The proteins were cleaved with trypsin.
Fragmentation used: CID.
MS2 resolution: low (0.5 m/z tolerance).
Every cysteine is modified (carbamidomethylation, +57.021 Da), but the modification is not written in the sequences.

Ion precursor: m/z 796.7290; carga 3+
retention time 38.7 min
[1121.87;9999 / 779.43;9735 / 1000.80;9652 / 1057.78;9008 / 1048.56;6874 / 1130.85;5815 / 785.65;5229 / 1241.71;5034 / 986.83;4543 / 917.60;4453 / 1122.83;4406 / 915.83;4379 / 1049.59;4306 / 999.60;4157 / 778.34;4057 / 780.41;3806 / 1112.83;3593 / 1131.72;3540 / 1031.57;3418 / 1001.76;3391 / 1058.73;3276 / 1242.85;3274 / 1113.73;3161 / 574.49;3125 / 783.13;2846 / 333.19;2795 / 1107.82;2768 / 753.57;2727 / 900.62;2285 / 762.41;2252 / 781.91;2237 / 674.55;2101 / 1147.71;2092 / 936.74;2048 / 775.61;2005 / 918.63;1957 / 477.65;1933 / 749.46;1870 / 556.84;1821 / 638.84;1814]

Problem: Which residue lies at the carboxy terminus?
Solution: The residue is lysine (K).

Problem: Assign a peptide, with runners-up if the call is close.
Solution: {"LFRFANSYLEVMNERENQK": "near certain"}

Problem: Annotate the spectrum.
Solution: 674.55 is y5; 917.60 is y7; 1048.56 is y8; 1147.71 is y9; 574.49 is y9++; 638.84 is y10++; 986.83 is y16++; 749.46 is b6; 999.60 is b8; 556.84 is b9++; 1241.71 is b10; 1000.80 is b16++; 1057.78 is b17++; 1121.87 is b18++; 918.63 is y7 13C; 1049.59 is y8 13C; 1242.85 is b10 13C

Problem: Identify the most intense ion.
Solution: m/z 1121.87: b18++, the first 18 residues (LFRFANSYLEVMNERENQ), charge 2+.

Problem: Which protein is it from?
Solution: Uncharacterized protein YjlC (yjlC, O34633), residues 122 to 140.